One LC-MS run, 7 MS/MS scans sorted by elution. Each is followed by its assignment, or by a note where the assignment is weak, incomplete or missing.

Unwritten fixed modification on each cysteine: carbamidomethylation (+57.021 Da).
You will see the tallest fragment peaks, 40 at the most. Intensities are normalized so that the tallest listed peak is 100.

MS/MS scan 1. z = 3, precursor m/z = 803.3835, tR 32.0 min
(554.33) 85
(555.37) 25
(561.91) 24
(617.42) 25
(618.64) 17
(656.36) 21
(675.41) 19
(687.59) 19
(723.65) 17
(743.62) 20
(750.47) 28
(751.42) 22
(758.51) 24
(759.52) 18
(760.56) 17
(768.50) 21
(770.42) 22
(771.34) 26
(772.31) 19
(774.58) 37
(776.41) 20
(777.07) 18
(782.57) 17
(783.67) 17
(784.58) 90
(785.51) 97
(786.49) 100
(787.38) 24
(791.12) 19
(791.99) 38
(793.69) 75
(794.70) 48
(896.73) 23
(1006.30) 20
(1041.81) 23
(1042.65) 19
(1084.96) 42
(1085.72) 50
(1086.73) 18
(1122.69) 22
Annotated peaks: 561.91: y10^2; 782.57: y7-NH3; 784.58: y15^2; 896.73: y8; 1085.72: y22^2; 1122.69: y10
Best match: THSAASGTQGSSVN(+0.98)PEPLHSSLDK
Match confidence: 30%
Lower-ranked matches: THSAASGTQ(+0.98)GSSVNPEPLHSSLDK, 25%; THSAASGTQGSSVNPEPLHSSLDK via the M+1 peak, 15%

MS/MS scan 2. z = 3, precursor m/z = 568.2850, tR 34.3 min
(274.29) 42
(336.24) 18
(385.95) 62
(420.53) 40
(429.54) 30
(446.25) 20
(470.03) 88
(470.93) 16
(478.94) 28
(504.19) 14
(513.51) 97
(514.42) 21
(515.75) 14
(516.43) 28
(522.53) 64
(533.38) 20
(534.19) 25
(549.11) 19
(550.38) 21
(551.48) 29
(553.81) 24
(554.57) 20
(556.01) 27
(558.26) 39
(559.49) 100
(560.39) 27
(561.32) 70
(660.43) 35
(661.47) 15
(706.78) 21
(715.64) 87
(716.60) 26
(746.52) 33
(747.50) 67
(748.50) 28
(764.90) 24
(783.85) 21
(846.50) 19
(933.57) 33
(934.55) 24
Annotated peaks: 274.29: y2; 336.24: a3 or b6^2; 385.95: b7^2; 429.54: b8^2; 446.25: y4; 470.03: b9-H2O^2; 478.94: b9^2; 513.51: b10-H2O^2; 522.53: b10^2; 558.26: b5; 561.32: y5; 660.43: y6; 661.47: y6+i; 715.64: b14^2; 747.50: y7; 748.50: y7+i; 764.90: b15^2; 783.85: y15^2; 846.50: y8; 933.57: y9; 934.55: y9+i
Best match: HPEGHIVSVSVN(+0.98)GDVR
Match confidence: 98%
Formula: C72H115N23O25
Source protein: Regulatory-associated protein of mTOR (Rptor, Q8K4Q0)

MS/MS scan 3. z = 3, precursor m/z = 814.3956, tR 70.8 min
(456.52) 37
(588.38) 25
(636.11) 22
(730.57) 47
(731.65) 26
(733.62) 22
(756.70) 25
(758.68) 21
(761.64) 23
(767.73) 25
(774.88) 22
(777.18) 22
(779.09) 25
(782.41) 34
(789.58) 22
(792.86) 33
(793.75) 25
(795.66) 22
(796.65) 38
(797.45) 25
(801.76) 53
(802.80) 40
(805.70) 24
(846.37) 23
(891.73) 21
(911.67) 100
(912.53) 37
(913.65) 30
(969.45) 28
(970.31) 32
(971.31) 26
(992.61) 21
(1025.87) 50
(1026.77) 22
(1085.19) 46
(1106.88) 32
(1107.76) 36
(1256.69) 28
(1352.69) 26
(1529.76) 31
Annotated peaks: 756.70: b13-H2O^2; 992.61: y17^2; 1107.76: y19^2; 1256.69: b11; 1529.76: b13
Best match: NITEPLCSLDISWPQN(+0.98)ATQPR
Match confidence: 25%
Lower-ranked matches: NITEPLCSLDISWPQNATQ(+0.98)PR, 20%; NITEPLCSLDISWPQ(+0.98)NATQPR, 10%
Same sequence; the site is what is uncertain.

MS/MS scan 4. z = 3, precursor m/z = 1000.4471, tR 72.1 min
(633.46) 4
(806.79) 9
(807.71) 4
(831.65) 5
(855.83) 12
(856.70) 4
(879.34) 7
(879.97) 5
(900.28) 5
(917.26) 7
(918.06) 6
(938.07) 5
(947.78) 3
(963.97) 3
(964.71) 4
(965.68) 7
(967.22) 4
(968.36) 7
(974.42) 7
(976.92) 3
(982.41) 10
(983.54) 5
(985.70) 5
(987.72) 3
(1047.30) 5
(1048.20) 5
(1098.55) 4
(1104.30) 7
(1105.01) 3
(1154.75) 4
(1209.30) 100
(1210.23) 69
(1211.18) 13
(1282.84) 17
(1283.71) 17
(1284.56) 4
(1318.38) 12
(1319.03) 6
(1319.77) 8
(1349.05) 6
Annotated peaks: 806.79: y19^3; 855.83: y20^3; 965.68: b16^2; 1098.55: b18^2; 1209.30: y19^2; 1282.84: y20^2; 1318.38: y21^2
Best match: YSIAFPLLCTHFMSCTHELCPEER via the M+1 peak
Match confidence: 30%
Lower-ranked matches: YSIAFPLLCTHFMSCTHELCPEER(+0.98), 5%
Deamidation and a 13C precursor both add about 1 Da.

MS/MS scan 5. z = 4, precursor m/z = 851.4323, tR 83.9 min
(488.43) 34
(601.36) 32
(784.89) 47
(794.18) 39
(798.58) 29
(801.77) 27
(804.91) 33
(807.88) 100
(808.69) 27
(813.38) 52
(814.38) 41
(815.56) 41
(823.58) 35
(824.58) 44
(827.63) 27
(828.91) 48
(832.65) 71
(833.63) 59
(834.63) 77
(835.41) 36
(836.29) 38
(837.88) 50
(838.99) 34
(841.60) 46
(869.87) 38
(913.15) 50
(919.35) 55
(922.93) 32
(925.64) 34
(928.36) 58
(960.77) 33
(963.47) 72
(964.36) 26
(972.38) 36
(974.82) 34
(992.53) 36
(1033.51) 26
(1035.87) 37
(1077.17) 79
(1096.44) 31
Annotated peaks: 488.43: y4; 601.36: y5; 832.65: b16^2; 869.87: y16^2; 963.47: b8; 992.53: y19^2
Best match: SLEQYDQVPDGVSGTSLPDLATLN(+0.98)EGILLAER via the M+1 peak
Match confidence: 75%

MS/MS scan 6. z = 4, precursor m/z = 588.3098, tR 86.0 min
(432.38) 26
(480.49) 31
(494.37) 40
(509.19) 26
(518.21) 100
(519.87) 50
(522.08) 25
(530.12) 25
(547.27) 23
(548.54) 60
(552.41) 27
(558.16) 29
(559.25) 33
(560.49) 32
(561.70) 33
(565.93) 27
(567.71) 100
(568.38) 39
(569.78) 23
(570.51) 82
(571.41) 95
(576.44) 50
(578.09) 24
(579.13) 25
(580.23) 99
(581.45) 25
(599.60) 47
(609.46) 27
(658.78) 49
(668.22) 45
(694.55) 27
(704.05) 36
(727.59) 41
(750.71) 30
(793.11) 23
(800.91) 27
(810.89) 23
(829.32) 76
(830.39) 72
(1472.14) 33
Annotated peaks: 432.38: y9^2; 509.19: b11^2; 552.41: b12^2; 580.23: y6; 658.78: b14^2; 668.22: y14^2; 694.55: y15-H2O^2; 727.59: b8-H2O; 750.71: y8; 800.91: b17^2
Best match: GLGSDLDSSLASLVGN(+0.98)LGISGTTSK
Match confidence: 75%
Lower-ranked matches: GLGSDLDSSLASLVGNLGISGTTSK via the M+1 peak, 10%
Deamidation and a 13C precursor both add about 1 Da.
Source protein: Clathrin coat assembly protein AP180 (Snap91, Q61548)

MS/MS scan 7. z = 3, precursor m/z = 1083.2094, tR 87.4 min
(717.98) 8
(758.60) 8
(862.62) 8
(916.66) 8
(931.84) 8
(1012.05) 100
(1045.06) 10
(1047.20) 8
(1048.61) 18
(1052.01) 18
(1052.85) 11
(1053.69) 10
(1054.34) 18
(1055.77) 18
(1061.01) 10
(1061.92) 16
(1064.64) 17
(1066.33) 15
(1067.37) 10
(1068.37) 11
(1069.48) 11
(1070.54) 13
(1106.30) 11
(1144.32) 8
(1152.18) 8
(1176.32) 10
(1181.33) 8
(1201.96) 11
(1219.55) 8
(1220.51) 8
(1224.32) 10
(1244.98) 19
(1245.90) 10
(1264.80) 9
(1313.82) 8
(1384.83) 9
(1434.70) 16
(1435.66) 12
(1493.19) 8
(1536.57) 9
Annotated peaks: 717.98: y14^2; 1244.98: y25^2; 1434.70: y14; 1435.66: y14+i; 1536.57: b31^2
Best match: ELEAMALGTPAEAIEITAPEGAFASADTLLSR via the M+2 peak
Match confidence: 35%

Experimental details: Source organism: Mus musculus. Sample details: run type: fraction series; material: brain; extract: whole proteome, in-gel tryptic digest; fraction: 4. The digestion used trypsin. The instrument was LTQ Orbitrap, and the fragmentation method was CID. MS2 resolution: low (0.5 m/z tolerance).